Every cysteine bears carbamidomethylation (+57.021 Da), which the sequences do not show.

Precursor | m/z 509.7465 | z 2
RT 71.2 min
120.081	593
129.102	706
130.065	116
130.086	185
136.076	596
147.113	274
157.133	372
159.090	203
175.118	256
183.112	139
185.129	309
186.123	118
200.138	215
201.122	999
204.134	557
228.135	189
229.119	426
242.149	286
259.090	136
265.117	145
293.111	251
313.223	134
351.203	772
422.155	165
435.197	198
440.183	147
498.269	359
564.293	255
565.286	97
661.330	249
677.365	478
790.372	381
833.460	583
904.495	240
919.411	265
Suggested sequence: VEEYFFGK [confident]
Modified residues: none
Intensity explained: 64%
Bonds covered: 7 of 7
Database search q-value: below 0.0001
Protein: Endoplasmic reticulum aminopeptidase 1 (Erap1, Q9JJ22)
Residues: 385-392
Protein's organism: Rattus norvegicus
Assignments: Imm-F at 120.08 | y1-H2O at 129.10 | y1-NH3 at 130.09 | Imm-Y at 136.08 | y1 at 147.11 | y2-H2O at 186.12 | a2 at 201.12 | y2 at 204.13 | b2 at 229.12 | int(EE) at 259.09 | int(EY-CO) at 265.12 | int(EY) at 293.11 | y3 at 351.20 | int(EEY) at 422.16 | int(EYF) at 440.18 | y4 at 498.27 | y5 at 661.33 | y6 at 790.37 | y7 at 919.41

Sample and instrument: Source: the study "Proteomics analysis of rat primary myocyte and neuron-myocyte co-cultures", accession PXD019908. Sample from Rattus norvegicus. Digestion was done with trypsin. Instrument used: Q Exactive.